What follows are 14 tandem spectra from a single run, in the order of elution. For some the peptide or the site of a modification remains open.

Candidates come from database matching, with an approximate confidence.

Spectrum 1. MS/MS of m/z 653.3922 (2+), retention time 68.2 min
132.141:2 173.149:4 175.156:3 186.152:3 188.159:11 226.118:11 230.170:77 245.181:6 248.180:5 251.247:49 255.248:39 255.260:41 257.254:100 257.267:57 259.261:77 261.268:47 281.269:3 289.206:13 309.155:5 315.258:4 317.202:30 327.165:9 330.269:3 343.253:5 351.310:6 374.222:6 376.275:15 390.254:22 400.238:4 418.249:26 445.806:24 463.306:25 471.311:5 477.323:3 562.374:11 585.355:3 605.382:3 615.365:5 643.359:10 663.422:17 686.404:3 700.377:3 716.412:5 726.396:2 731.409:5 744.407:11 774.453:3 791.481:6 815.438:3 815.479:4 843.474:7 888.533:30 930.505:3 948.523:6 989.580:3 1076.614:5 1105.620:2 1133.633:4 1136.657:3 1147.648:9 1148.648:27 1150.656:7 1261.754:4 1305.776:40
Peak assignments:
  376.28 y1 +K[+229.1629]
  463.31 y2 +S
  562.37 y3 +V
  948.52 y6 +EQE
  615.37 b3 +K[+229.1629]EQ
  744.41 b4 +E
  843.47 b5 +V
  930.51 b6 +S
  726.40 b4-18
  330.27 a1
  716.41 a4
  815.48 a5
  1305.78 precursor
  230.17 whole tag
Candidate sequences:
1. K[+229.1629]EQEVSK[+229.1629] [65%]
2. [+229.1629]-KEQEVSK[+229.1629] [10%]

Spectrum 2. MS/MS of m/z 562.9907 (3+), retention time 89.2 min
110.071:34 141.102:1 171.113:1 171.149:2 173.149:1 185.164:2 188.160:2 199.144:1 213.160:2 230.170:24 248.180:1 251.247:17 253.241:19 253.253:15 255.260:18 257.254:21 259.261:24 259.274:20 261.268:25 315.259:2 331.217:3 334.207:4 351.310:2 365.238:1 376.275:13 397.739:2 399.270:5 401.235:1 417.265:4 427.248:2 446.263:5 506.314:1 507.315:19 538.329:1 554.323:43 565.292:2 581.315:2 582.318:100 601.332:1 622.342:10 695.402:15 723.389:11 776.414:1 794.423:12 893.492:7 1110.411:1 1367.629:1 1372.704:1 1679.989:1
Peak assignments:
  376.28 y1 +K[+229.1629]
  507.32 y2 +M
  622.34 y3 +N[+0.9840]
  723.39 y4 +T
  794.42 y5 +A
  893.49 y6 +V
  331.22 b1 +[+229.1629]-T
  582.32 b3 +NH
  695.40 b4 +L
  397.74 b5(2+) +V
  776.41 y5-18
  427.25 b2-18
  565.29 b3-17
  417.27 a2
  554.32 a3
  171.11 internal VA
  171.15 internal VV-28
  185.16 internal LV-28
  199.14 internal VV
  213.16 internal LV
  110.07 imm H
  230.17 whole tag
Candidate sequences:
1. [+229.1629]-TNHLVVATN[+0.9840]MK[+229.1629] [99%]

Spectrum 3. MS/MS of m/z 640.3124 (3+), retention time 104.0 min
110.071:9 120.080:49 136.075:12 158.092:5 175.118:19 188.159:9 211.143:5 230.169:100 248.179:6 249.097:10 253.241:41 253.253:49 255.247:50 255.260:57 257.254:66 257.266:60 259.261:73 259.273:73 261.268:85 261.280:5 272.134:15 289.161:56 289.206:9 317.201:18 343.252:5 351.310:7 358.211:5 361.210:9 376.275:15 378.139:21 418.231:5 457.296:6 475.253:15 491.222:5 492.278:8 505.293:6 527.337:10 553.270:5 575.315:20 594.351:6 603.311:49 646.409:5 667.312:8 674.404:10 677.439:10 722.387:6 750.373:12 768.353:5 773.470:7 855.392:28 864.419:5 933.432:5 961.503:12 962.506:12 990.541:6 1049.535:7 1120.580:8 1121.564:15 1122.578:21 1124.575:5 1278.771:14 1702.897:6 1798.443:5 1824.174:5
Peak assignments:
  175.12 y1 +R
  553.27 y4 +SYQ
  667.31 y5 +N
  768.35 y6 +T
  855.39 y7 +S
  361.21 b1 +[+229.1629]-M
  418.23 b2 +G
  475.25 b3 +G
  603.31 b4 +Q
  750.37 b5 +F
  864.42 b6 +N
  158.09 y1-17
  933.43 b7-18
  575.32 a4
  722.39 a5
  120.08 imm F
  136.08 imm Y
  230.17 whole tag
Candidate sequences:
1. [+229.1629]-MGGQFNSLSTNSYQR [99%]

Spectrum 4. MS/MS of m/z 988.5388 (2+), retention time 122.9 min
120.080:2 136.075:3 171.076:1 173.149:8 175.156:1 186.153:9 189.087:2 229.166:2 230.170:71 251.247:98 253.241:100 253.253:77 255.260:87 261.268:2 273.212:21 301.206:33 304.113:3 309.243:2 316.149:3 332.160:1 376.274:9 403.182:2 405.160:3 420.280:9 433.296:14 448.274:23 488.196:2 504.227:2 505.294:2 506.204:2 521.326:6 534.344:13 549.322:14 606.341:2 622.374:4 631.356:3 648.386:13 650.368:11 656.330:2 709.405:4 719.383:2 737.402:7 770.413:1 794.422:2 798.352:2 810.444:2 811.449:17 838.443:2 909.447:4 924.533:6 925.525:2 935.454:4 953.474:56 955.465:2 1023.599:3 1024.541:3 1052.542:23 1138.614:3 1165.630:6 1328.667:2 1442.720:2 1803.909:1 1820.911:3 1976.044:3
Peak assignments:
  376.27 y1 +K[+229.1629]
  433.30 y2 +G
  534.34 y3 +T
  648.39 y4 +N
  811.45 y5 +Y
  924.53 y6 +L
  1023.60 y7 +V
  301.21 b1 +[+229.1629]-A
  448.27 b2 +F
  549.32 b3 +T
  650.37 b4 +T
  737.40 b5 +S
  838.44 b6 +T
  953.47 b7 +D
  1052.54 b8 +V
  1165.63 b9 +L
  1442.72 b11 +YN
  631.36 y4-17
  794.42 y5-17
  719.38 b5-18
  273.21 a1
  420.28 a2
  521.33 a3
  622.37 a4
  709.41 a5
  1024.54 a8
  304.11 internal STD
  316.15 internal TDV
  403.18 internal STDV
  405.16 internal TSTD
  120.08 imm F
  136.08 imm Y
  230.17 whole tag
Candidate sequences:
1. [+229.1629]-AFTTSTDVLYNTGK[+229.1629] [75%]

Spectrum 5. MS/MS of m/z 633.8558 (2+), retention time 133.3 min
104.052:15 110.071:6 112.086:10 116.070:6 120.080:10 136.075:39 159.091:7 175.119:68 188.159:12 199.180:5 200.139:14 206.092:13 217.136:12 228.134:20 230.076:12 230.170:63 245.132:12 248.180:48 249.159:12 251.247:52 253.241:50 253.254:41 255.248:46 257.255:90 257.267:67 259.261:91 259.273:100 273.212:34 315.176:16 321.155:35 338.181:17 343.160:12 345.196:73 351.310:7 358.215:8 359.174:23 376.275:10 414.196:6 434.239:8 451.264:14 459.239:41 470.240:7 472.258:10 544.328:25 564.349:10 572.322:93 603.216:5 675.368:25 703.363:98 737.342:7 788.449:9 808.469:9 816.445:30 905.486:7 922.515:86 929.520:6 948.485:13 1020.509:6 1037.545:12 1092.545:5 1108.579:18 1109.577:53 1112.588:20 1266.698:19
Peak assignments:
  175.12 y1 +R
  338.18 y2 +Y
  451.26 y3 +L
  564.35 y4 +I
  808.47 y6 +LM
  922.52 y7 +N
  345.20 b1 +[+229.1629]-N[+0.9840]
  459.24 b2 +N
  572.32 b3 +L
  703.36 b4 +M
  816.45 b5 +I
  321.16 y2-17
  434.24 y3-17
  905.49 y7-17
  544.33 a3
  675.37 a4
  788.45 a5
  1266.70 precursor
  358.22 internal LMI
  359.17 internal NLM
  472.26 internal NLMI
  104.05 imm M
  112.09 imm R-17
  136.08 imm Y
  230.17 whole tag
Candidate sequences:
1. [+229.1629]-N[+0.9840]NLMILYR [99%]

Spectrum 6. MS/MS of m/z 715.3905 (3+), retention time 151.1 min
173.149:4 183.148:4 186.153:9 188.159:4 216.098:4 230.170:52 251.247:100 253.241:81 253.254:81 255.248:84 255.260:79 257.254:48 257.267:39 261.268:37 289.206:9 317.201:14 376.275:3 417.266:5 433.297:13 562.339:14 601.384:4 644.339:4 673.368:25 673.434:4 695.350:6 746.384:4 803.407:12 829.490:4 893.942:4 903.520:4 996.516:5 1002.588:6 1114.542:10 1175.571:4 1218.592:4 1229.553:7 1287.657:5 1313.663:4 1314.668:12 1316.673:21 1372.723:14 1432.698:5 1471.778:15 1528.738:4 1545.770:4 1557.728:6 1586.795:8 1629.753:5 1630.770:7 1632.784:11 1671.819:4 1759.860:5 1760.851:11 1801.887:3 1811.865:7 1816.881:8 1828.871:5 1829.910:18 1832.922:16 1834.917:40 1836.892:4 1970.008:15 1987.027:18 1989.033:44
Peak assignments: no assignments
Candidate sequences: no reliable match

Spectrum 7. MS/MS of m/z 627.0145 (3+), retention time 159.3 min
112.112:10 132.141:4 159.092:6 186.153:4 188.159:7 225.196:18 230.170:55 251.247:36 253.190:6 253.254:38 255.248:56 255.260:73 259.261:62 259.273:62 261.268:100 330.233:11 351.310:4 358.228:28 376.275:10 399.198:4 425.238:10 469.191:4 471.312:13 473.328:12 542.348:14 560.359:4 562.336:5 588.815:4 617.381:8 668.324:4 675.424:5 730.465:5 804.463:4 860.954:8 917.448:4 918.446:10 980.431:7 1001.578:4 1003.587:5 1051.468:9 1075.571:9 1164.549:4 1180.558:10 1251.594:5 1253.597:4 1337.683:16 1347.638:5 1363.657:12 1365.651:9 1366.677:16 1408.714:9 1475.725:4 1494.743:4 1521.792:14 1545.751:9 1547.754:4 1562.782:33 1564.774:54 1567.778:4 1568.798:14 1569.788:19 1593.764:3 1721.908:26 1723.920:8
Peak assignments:
  376.28 y1 +K[+229.1629]
  562.34 y3 +GE
  675.42 y4 +L
  804.46 y5 +E
  1337.68 y9
  1408.71 y10 +A
  1521.79 y11 +L
  358.23 b1 +[+229.1629]-Q
  471.31 b2 +L
  542.35 b3 +A
  1075.57 b7
  330.23 a1
  159.09 imm W
  230.17 whole tag
Candidate sequences:
1. [+229.1629]-QLAPIWDELGEK[+229.1629] with a sodium ion in place of a proton (+21.982 Da); the site is not settled [40%]

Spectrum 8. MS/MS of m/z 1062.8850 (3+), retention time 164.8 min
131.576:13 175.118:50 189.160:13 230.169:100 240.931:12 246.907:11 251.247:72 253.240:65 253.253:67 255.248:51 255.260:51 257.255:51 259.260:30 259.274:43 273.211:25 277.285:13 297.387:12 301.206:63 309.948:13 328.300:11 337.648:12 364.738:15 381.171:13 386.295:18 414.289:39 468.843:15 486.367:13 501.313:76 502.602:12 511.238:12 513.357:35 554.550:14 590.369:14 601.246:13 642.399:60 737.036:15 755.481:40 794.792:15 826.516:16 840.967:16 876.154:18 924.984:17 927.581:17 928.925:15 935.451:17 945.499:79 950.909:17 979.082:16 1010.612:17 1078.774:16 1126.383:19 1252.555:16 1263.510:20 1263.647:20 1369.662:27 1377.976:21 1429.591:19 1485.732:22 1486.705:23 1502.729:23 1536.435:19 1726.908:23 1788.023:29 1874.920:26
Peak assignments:
  175.12 y1 +R
  501.31 y4 +NVL
  945.50 y8
  301.21 b1 +[+229.1629]-A
  414.29 b2 +L
  513.36 b3 +V
  642.40 b4 +E
  755.48 b5 +L
  826.52 b6 +A
  1010.61 b8-18
  273.21 a1
  386.30 a2
  230.17 whole tag
Candidate sequences:
1. [+229.1629]-ALVELATTLGQMPDQN[+0.9840]VTEIESDNVLR [45%]
2. [+229.1629]-ALVELATTLGQMPDQNVTEIESDNVLR picked at isotope +1 [20%]
3. [+229.1629]-ALVELATTLGQ[+0.9840]MPDQNVTEIESDNVLR [10%]
4. [+229.1629]-ALVELATTLGQMPDQ[+0.9840]NVTEIESDNVLR [10%]

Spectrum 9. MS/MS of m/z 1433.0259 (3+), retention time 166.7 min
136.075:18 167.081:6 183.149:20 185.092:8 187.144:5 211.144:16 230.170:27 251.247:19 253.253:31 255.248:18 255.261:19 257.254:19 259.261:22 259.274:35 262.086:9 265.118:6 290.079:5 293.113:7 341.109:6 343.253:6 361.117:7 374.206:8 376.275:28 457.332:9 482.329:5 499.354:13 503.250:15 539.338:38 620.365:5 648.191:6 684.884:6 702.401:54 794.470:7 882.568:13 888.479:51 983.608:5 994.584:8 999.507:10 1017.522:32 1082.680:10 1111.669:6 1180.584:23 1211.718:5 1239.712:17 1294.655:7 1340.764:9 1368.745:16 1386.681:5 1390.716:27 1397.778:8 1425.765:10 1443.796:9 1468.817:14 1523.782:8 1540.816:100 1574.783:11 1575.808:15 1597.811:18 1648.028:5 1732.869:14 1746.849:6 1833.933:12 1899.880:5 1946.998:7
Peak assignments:
  376.28 y1 +K[+229.1629]
  539.34 y2 +Y
  702.40 y3 +Y
  888.48 y4 +W
  1017.52 y5 +E
  1180.58 y6 +Y
  1390.72 y8 +PL
  1746.85 y12
  343.25 b1 +[+229.1629]-I
  499.35 b2 +R
  1239.71 b9
  620.37 b9(2+)
  684.88 b10(2+) +E
  1540.82 b12 +GN[+0.9840]
  999.51 y5-18
  482.33 b2-17
  794.47 b5-17
  994.58 b7-17
  1523.78 b12-17
  167.08 internal PS-18
  183.15 internal PL-28
  185.09 internal PS
  211.14 internal PL
  262.09 internal TC[+57.0215]
  265.12 internal YT
  290.08 internal C[+57.0215]E
  293.11 internal YE
  361.12 internal C[+57.0215]EA
  374.21 internal PLY
  503.25 internal PLYE
  136.08 imm Y
  230.17 whole tag
Candidate sequences:
1. [+229.1629]-IRPSQVTVEEGN[+0.9840]GYTLTC[+57.0215]EADGDPSPLYEWYYK[+229.1629] [95%]

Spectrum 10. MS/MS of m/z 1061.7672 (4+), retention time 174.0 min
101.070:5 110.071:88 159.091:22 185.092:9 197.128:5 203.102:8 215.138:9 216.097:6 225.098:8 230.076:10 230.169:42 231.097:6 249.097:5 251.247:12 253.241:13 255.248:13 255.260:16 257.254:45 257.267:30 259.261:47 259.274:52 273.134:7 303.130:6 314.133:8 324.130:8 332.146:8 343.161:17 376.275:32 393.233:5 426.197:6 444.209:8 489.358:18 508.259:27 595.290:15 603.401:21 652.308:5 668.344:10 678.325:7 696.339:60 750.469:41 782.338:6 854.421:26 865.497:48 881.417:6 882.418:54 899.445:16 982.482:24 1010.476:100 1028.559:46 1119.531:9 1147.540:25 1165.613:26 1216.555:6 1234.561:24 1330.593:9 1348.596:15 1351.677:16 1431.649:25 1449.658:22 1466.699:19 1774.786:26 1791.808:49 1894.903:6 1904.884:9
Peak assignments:
  376.28 y1 +K[+229.1629]
  489.36 y2 +I
  603.40 y3 +N
  750.47 y4 +F
  865.50 y5 +D
  1028.56 y6 +Y
  1165.61 y7 +H
  1351.68 y9 +GE
  1466.70 y10 +N[+0.9840]
  393.23 b1 +[+229.1629]-Y
  508.26 b2 +D
  595.29 b3 +S
  696.34 b4 +T
  882.42 b5 +W
  1010.48 b6 +Q
  1147.54 b7 +H
  1234.56 b8 +S
  1348.60 b9 +N
  1449.66 b10 +T
  1791.81 b13 +LND
  1904.88 b14 +I
  678.33 b4-18
  1216.56 b8-18
  1330.59 b9-18
  1431.65 b10-18
  1774.79 b13-17
  668.34 a4
  854.42 a5
  982.48 a6
  185.09 internal TT-18
  197.13 internal TL-18
  203.10 internal TT
  215.14 internal TL
  216.10 internal NT
  225.10 internal HS
  230.08 internal ND
  231.10 internal TE
  303.13 internal SNT
  314.13 internal TTE-18
  324.13 internal GEH
  332.15 internal TTE
  343.16 internal LND
  444.21 internal TLND
  101.07 imm Q
  110.07 imm H
  159.09 imm W
  230.17 whole tag
Candidate sequences:
1. [+229.1629]-YDSTWQHSNTLNDITTEITTNIN[+0.9840]GEHYDFNIK[+229.1629] [90%]

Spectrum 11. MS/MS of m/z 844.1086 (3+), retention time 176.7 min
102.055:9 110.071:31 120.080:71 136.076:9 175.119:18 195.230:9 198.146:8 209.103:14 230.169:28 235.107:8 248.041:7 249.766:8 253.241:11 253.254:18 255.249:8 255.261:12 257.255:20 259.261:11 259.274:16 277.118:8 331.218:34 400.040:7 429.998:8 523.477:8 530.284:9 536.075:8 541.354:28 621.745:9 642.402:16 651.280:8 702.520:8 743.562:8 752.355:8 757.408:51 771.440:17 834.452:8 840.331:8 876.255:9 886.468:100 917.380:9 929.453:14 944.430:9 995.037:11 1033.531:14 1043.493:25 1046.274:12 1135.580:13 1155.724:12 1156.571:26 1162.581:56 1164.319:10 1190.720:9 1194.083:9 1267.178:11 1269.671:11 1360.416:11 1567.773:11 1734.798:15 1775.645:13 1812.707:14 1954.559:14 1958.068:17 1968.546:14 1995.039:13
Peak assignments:
  175.12 y1 +R
  530.28 y4 +HAF
  757.41 y7 +GGL
  929.45 y9 +GN[+0.9840]
  1043.49 y10 +N
  1156.57 y11 +I
  1269.67 y12 +I
  331.22 b1 +[+229.1629]-T
  541.35 b3 +PL
  642.40 b4 +T
  771.44 b5 +E
  886.47 b6 +D
  1033.53 b7 +F
  1162.58 b8 +E
  209.10 internal HA
  277.12 internal FE
  102.06 imm E
  110.07 imm H
  120.08 imm F
  230.17 whole tag
Candidate sequences:
1. [+229.1629]-TPLTEDFEVIINGN[+0.9840]GGLHAFR [98%]

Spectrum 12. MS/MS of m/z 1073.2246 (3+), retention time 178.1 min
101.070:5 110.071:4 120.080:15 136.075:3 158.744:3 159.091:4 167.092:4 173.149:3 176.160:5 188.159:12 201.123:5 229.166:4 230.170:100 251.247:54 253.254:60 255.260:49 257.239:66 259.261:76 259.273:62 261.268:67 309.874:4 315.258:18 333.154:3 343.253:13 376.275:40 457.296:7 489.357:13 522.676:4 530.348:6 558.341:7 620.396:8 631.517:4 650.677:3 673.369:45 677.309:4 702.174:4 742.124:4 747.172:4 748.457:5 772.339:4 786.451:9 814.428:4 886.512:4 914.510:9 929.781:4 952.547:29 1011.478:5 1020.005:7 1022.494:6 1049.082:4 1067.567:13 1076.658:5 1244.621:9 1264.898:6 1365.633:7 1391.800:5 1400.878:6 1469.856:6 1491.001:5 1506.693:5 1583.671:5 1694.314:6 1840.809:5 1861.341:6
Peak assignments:
  376.28 y1 +K[+229.1629]
  489.36 y2 +I
  620.40 y3 +M
  748.46 y4 +Q
  952.55 y6 +GF
  1067.57 y7 +N[+0.9840]
  343.25 b1 +[+229.1629]-I
  457.30 b2 +N
  558.34 b3 +T
  673.37 b4 +D
  786.45 b5 +I
  914.51 b6 +Q
  1244.62 b9 +NTD
  315.26 a1
  530.35 a3
  886.51 a6
  333.15 internal GFQ
  101.07 imm Q
  120.08 imm F
  230.17 whole tag
Candidate sequences:
1. [+229.1629]-INTDIQNTDREFFVDLN[+0.9840]GFQMIK[+229.1629] [90%]

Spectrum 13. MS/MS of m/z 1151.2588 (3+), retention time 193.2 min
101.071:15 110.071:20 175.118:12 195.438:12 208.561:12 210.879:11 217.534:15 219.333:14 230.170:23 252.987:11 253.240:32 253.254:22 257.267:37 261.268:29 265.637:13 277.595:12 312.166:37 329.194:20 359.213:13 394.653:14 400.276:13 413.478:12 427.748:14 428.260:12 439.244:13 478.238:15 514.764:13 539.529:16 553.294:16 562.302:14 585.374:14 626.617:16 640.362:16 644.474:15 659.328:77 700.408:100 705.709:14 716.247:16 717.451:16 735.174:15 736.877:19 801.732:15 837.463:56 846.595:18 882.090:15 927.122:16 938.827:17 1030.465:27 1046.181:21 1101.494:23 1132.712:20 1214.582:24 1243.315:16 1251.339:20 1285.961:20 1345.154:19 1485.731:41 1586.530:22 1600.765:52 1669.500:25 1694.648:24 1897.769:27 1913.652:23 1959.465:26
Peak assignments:
  175.12 y1 +R
  329.19 y3 +PG
  659.33 y6 +LGC[+57.0215]
  1030.47 y10
  1101.49 y11 +A
  1214.58 y12 +L
  1485.73 y15 +GTL
  1600.77 y16 +N[+0.9840]
  359.21 b1 +[+229.1629]-E
  585.37 b3 +LI
  700.41 b4 +D
  837.46 b5 +H
  562.30 b8(2+) +QGT
  312.17 y3-17
  553.29 b8-18(2+)
  101.07 imm Q
  110.07 imm H
  230.17 whole tag
Candidate sequences:
1. [+229.1629]-ELIDHQGTAILDALMN[+0.9840]GTLLAGQADLGC[+57.0215]PGR picked at isotope +1 [90%]

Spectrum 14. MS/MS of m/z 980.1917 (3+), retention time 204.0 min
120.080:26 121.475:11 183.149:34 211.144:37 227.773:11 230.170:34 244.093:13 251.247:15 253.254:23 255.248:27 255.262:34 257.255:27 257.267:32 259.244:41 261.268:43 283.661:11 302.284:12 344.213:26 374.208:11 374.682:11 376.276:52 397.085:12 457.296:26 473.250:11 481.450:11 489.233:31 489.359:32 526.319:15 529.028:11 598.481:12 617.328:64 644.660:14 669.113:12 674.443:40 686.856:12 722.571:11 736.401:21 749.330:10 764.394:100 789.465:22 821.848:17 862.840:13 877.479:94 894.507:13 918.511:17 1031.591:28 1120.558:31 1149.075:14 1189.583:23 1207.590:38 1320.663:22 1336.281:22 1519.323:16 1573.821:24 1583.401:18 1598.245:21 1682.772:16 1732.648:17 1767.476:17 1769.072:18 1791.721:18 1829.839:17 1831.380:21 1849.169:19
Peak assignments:
  376.28 y1 +K[+229.1629]
  489.36 y2 +I
  674.44 y4 +GQ
  789.47 y5 +N[+0.9840]
  918.51 y6 +E
  1031.59 y7 +I
  344.21 b1 +[+229.1629]-N
  457.30 b2 +I
  617.33 b3 +C[+57.0215]
  764.39 b4 +F
  877.48 b5 +L
  1120.56 b7 +QD
  1207.59 b8 +S
  1189.58 b8-18
  736.40 a4
  183.15 internal LP-28
  211.14 internal LP
  244.09 internal QD
  374.21 internal PLY
  489.23 internal PLYD
  120.08 imm F
  230.17 whole tag
Candidate sequences:
1. [+229.1629]-NIC[+57.0215]FLQDSLPLYDVIEN[+0.9840]GQIK[+229.1629] [99%]

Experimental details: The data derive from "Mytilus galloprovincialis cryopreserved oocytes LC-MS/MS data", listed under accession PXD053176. The sample analysed here came from Mytilus galloprovincialis. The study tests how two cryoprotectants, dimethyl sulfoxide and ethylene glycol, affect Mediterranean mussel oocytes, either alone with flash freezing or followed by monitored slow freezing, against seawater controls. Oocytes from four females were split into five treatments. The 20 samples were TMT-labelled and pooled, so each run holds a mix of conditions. The sample: material: oocytes; multiplexed conditions: seawater control, DMSO 1.5 M, ethylene glycol 1.5 M, each cryoprotectant with flash freezing or monitored slow freezing; fraction: 5. The sample was digested using trypsin. Instrument: LTQ Orbitrap Elite.